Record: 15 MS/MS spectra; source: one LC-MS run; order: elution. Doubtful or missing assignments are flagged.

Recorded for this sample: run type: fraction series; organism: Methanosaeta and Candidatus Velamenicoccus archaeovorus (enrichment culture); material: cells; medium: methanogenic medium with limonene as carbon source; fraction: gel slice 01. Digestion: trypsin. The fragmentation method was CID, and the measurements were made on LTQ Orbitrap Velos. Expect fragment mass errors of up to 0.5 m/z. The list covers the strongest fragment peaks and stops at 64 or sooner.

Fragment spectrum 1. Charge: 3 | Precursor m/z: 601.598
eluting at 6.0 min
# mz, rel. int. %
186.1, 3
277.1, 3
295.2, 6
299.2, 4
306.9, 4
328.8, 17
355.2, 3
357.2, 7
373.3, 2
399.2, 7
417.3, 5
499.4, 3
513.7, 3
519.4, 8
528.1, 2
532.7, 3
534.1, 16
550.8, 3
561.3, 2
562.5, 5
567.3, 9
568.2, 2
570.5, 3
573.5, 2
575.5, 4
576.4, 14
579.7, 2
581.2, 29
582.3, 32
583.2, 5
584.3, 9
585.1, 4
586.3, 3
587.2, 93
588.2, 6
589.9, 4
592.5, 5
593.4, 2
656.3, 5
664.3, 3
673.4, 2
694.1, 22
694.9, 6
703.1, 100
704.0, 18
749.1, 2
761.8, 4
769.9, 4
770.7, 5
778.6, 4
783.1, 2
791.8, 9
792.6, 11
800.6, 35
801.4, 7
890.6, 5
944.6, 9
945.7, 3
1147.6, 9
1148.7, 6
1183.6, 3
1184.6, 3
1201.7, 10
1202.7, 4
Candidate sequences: no reliable match

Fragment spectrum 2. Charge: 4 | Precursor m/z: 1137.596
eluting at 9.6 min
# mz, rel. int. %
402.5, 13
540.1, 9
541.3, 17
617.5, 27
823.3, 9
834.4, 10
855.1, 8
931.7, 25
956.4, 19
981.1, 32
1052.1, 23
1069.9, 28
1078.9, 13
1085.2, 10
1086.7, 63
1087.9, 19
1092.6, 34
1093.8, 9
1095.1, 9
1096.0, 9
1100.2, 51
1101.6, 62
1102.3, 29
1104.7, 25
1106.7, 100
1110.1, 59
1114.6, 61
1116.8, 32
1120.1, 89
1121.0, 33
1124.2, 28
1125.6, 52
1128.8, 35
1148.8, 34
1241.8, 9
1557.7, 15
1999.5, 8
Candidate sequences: none found

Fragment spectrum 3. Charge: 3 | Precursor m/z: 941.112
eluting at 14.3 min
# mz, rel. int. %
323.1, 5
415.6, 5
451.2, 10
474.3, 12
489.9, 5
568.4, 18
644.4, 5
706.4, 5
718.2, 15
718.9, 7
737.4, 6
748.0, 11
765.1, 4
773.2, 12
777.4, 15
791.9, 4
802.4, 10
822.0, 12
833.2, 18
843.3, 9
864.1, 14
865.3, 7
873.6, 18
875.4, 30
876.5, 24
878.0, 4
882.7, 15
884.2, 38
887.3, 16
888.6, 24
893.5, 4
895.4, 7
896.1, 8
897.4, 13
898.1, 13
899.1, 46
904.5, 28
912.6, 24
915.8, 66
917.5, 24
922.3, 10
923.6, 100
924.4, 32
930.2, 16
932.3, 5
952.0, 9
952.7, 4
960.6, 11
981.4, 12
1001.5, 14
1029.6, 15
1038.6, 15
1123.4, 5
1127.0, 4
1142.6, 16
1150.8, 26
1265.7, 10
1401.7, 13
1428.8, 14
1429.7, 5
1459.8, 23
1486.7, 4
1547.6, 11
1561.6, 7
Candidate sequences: none found

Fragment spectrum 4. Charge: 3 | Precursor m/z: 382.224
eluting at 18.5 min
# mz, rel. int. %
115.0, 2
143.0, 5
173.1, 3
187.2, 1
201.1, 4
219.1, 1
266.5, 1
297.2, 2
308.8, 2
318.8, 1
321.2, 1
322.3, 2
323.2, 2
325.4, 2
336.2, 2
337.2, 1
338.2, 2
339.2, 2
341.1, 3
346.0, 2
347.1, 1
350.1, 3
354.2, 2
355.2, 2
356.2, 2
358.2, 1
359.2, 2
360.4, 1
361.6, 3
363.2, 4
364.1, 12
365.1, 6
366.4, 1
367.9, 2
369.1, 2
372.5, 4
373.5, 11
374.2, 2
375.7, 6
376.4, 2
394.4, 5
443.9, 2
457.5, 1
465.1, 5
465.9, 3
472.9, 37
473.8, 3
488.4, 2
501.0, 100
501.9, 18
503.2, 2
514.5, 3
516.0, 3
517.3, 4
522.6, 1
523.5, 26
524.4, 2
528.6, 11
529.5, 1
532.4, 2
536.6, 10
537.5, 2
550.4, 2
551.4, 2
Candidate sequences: no reliable match

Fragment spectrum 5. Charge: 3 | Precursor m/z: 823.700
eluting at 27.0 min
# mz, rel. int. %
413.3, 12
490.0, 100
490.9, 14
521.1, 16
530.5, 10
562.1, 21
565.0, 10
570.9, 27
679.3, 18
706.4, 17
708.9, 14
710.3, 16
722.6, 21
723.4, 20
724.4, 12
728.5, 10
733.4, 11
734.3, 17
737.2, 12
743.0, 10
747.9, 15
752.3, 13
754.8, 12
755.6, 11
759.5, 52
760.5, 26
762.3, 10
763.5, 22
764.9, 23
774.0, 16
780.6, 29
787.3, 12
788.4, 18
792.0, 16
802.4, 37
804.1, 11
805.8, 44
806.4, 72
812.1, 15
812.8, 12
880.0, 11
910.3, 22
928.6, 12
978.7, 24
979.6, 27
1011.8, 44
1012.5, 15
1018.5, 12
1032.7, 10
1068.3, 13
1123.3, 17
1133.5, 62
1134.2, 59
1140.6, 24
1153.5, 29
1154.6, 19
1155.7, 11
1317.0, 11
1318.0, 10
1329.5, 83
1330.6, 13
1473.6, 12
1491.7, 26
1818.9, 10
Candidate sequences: none found

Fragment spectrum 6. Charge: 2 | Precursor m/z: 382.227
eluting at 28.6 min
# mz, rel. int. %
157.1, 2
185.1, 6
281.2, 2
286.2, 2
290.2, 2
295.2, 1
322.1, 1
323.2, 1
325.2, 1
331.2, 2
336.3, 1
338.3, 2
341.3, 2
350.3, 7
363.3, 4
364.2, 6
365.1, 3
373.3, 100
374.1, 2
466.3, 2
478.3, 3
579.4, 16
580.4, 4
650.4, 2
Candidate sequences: {"LATFGVR": "70%"}
Annotation: {"185.1": "b2", "281.2": "y5-H2O^2+", "290.2": "y5^2+", "331.2": "y3", "373.3": "parent-H2O^2+", "478.3": "y4", "579.4": "y5", "580.4": "y5 isotope"}

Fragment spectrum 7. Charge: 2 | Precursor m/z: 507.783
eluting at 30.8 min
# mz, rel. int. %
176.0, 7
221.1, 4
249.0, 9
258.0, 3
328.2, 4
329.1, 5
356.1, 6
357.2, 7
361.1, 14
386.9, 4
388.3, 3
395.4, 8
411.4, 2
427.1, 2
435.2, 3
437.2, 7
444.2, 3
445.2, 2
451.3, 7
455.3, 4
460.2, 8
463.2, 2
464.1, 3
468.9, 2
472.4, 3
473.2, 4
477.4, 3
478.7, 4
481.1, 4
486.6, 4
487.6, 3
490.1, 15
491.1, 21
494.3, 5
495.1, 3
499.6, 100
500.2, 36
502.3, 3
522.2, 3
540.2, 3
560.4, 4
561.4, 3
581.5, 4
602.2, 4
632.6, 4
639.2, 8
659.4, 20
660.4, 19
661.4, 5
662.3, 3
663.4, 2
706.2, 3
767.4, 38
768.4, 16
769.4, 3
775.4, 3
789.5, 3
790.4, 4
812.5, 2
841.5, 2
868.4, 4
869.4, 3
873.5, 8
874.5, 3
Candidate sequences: unassigned

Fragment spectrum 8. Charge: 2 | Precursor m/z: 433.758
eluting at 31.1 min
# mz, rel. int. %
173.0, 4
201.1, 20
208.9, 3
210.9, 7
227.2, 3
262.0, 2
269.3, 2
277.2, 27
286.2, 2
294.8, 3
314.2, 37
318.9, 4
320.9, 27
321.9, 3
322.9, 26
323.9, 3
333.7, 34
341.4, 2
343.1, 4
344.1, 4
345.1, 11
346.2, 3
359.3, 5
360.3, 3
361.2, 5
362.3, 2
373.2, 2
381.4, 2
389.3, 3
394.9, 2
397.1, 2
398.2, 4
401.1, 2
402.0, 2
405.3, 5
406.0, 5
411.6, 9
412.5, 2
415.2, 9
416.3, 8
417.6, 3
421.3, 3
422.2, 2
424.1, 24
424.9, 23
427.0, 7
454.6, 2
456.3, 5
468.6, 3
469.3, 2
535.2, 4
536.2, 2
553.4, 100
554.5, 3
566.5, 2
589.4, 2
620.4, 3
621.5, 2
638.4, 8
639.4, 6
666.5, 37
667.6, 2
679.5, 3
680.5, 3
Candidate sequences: {"AELPPLAR": "95%"}
Modified residues: none
Calculated mass: 865.5022 Da
Annotation: {"173.0": "a2", "201.1": "b2", "277.2": "y5^2+", "286.2": "a3", "314.2": "b3", "333.7": "y6^2+", "359.3": "y3", "456.3": "y4", "553.4": "y5", "554.5": "y5 isotope", "666.5": "y6", "667.6": "y6 isotope"}

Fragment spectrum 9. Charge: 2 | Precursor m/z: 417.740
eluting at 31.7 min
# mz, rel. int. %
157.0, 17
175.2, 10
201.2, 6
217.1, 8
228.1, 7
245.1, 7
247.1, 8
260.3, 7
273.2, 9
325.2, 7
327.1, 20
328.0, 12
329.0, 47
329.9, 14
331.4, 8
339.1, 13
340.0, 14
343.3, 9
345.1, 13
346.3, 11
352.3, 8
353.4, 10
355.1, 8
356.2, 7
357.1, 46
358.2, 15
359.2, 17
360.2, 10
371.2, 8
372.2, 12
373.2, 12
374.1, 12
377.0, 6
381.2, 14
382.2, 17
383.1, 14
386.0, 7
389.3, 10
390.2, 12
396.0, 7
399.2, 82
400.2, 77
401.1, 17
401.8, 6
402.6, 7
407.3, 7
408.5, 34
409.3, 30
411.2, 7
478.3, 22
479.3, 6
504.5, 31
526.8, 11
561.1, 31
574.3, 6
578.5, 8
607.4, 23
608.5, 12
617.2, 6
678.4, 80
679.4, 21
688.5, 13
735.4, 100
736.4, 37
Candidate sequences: no confident match

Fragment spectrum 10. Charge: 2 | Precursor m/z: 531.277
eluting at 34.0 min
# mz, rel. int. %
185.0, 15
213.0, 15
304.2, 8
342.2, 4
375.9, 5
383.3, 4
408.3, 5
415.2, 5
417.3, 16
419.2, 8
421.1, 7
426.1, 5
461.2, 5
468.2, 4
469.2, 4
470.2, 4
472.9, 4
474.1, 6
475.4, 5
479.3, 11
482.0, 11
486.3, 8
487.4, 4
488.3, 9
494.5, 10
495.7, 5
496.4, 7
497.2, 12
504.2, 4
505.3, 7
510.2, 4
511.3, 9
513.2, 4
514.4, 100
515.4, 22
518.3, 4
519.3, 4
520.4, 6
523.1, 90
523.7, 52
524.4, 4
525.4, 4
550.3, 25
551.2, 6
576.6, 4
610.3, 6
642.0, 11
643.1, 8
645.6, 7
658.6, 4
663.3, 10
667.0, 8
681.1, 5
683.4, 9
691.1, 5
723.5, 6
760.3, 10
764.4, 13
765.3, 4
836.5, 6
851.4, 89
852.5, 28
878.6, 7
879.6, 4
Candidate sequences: no peptide assigned

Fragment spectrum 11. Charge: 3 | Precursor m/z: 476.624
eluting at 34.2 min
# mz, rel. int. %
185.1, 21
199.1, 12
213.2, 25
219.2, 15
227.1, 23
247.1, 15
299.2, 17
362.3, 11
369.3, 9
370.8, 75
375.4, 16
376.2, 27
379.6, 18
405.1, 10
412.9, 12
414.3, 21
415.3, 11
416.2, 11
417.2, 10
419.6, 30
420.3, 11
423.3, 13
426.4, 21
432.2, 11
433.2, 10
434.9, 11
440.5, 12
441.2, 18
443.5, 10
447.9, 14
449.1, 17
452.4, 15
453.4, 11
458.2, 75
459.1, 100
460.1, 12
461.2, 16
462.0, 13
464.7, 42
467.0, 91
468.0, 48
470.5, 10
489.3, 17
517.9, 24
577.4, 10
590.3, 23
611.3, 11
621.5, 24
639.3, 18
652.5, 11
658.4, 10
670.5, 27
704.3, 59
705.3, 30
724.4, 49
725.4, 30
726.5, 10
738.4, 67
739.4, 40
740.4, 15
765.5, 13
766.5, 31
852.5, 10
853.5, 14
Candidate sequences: no reliable match

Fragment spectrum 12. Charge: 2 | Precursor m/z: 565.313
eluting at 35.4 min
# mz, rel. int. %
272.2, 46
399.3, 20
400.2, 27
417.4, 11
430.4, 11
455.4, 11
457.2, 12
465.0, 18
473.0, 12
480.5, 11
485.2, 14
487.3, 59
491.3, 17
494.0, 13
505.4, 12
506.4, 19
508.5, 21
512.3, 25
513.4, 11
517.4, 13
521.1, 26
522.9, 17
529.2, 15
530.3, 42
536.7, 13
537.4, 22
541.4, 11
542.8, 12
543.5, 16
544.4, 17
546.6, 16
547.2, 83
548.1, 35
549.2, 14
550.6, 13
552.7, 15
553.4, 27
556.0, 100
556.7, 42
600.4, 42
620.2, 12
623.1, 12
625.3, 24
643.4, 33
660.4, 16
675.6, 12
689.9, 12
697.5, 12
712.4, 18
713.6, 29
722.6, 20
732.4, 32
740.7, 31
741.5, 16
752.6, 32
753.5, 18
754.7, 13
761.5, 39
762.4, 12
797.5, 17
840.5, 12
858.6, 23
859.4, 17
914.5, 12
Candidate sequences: {"TDSILLSQPR": "90%"}
Modified residues: none
Calculated mass: 1128.6139 Da
Annotation: {"272.2": "y2", "399.3": "b4-H2O", "400.2": "y3", "487.3": "y4", "512.3": "b5-H2O", "513.4": "b5-H2O isotope", "530.3": "b5", "556.0": "parent-H2O^2+", "600.4": "y5", "625.3": "b6-H2O", "643.4": "b6", "712.4": "b7-H2O", "713.6": "y6", "840.5": "b8-H2O", "858.6": "b8"}

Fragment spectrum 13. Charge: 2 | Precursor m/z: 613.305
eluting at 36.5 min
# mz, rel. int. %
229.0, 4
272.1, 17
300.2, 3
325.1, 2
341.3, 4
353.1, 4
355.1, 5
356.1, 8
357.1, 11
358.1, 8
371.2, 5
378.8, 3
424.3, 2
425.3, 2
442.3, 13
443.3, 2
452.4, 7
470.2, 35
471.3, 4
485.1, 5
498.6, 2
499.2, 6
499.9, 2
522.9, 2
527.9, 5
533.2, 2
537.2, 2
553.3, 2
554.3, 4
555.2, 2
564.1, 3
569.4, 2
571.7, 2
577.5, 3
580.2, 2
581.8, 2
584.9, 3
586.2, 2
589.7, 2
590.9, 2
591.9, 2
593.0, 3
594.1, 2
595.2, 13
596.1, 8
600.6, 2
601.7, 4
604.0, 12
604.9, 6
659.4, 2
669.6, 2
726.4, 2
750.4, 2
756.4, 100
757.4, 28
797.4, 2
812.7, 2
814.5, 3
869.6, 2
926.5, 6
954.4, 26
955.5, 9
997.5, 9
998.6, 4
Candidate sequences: unassigned

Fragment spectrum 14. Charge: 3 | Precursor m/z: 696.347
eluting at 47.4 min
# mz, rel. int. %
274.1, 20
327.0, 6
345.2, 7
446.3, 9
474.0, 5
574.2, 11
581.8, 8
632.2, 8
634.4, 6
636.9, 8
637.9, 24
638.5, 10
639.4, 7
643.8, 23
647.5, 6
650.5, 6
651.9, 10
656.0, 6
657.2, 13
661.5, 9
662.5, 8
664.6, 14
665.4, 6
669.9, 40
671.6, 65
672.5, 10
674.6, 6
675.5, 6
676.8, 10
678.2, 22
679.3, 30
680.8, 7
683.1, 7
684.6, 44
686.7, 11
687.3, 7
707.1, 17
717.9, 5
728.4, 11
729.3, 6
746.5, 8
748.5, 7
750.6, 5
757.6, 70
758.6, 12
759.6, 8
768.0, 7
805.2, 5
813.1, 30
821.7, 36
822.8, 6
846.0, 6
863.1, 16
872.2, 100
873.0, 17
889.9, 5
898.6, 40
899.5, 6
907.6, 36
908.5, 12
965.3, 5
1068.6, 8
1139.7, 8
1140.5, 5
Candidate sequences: {"TGWTQTAPAGGSHSIVFDVR": "90%"}
Modified residues: none
Calculated mass: 2086.0232 Da
Annotation: {"274.1": "y2", "345.2": "b3", "446.3": "b4", "574.2": "b5", "581.8": "y17^3+", "643.8": "y18^3+", "661.5": "b14-H2O^2+", "671.6": "y13^2+", "675.5": "b6", "707.1": "y14^2+", "728.4": "b7-H2O", "746.5": "b7", "748.5": "y6", "757.6": "y15^2+", "821.7": "y16^2+", "863.1": "y17-H2O^2+", "872.2": "y17^2+", "898.6": "b18-H2O^2+", "907.6": "b18^2+"}

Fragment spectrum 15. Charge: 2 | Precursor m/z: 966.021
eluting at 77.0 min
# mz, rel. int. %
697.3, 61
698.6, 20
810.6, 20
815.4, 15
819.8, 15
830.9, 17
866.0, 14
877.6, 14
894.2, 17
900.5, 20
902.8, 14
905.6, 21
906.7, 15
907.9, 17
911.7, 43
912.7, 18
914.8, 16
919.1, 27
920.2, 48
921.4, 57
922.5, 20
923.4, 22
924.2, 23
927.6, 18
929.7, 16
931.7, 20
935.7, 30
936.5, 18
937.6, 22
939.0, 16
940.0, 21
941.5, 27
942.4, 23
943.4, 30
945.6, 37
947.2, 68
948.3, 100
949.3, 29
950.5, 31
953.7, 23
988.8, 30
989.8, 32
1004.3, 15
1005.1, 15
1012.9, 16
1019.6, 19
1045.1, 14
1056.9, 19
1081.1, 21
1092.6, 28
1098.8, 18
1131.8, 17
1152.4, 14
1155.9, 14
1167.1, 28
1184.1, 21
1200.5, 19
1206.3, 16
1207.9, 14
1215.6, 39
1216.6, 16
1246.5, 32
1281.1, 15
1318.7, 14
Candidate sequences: unassigned